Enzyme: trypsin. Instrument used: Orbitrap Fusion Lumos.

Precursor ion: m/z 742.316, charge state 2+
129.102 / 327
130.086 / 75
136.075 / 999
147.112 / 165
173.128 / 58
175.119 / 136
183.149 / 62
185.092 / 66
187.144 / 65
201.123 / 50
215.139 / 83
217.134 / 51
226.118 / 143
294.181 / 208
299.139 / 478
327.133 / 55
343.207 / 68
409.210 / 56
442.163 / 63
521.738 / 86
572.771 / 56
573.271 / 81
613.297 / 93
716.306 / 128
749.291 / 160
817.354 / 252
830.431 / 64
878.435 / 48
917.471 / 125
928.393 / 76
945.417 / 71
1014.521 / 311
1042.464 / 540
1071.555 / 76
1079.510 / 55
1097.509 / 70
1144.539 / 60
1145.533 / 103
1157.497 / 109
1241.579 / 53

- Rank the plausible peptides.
  YYDPQTCGFDFK
Match probability: 99%

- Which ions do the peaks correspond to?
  {"129.102": "y1-H2O", "130.086": "y1-NH3", "136.075": "Y immonium", "147.112": "y1", "226.118": "internal-PQ", "294.181": "y2", "299.139": "a2", "327.133": "b2", "409.210": "y3", "442.163": "b3", "521.738": "y9(2+)", "613.297": "y5", "716.306": "y6", "817.354": "y7", "928.393": "y8-NH3", "945.417": "y8", "1042.464": "y9", "1157.497": "y10"}

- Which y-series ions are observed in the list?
  y1, y2, y3, y5, y6, y7, y8, y9 and y10.